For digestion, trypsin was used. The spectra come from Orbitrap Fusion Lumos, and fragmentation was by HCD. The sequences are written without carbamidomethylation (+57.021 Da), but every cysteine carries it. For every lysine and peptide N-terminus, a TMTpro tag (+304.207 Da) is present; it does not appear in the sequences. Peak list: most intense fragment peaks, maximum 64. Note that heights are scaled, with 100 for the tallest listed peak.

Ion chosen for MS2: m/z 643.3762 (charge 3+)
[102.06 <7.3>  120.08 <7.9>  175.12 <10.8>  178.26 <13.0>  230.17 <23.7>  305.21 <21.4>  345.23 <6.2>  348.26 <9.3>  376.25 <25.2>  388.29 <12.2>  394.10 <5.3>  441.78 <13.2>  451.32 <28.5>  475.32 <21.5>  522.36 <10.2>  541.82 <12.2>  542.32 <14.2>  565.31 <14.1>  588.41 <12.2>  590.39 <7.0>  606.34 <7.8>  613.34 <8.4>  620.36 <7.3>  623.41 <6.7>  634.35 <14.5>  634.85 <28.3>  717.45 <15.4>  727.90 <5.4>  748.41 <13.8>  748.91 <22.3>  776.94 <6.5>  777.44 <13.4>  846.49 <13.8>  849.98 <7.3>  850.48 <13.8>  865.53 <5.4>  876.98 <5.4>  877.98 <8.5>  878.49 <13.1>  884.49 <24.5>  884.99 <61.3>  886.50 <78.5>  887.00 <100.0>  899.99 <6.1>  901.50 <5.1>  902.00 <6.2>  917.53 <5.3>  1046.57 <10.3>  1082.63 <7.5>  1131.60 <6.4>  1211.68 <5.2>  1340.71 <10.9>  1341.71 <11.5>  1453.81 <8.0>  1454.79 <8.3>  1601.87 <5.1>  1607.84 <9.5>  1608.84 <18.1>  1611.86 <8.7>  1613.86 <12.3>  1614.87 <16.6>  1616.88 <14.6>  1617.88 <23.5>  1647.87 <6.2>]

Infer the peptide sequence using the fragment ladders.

The precursor at m/z 643.3762, charge 3+, has a neutral mass of 1927.107 Da.

y ladder from the C-terminus, baseline water + proton = 19.018:
y1 451.32: +432.30 = K(+304.21)
y(n) 1082.63: +631.31 = an open gap
y(n) 1211.68: +129.05 = E
y(n) 1340.71: +129.03 = E
y(n) 1453.81: +113.10 = L/I
From: last y ion; to: whole peptide (MH+); difference: 474.30 = a gap that could be A + V, or G + L/I, after taking off the terminal +304.21

With a proton (1.007) as the starting point, the b ladder from the N-terminus reads:
b1 376.25: +375.24 = A with the terminal +304.21
b2 475.32: +99.07 = V
b3 588.41: +113.09 = L/I
b4 717.45: +129.04 = E
b5 846.49: +129.04 = E
b6 917.53: +71.04 = A
b7 1046.57: +129.04 = E

b 1046.57 plus y 451.32 differs from the neutral mass plus two protons by 431.23 = an open gap

Putting the steps together: AVLEEAE<431.23>K. This is not a full sequence. I and L are not distinguished.

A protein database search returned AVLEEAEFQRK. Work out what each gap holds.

431.23: FQR, 431.228 by calculation
The peptide's calculated mass is 1927.102 Da.

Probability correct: 99%
Fragment matches: 451.32 y1+, 441.78 y4++, 1082.63 y6+, 541.82 y6++, 1211.68 y7+, 606.34 y7++, 1340.71 y8+, 1453.81 y9+, 776.94 y10++, 376.25 b1+, 475.32 b2+, 588.41 b3+, 717.45 b4+, 846.49 b5+, 917.53 b6+, 1046.57 b7+, 590.39 y2-NH3+, 865.53 y4-NH3+, 348.26 a1+, 102.06 imm. E, 120.08 imm. F, 305.21 cleaved tag, 542.32 y6++ 13C, 1341.71 y8+ 13C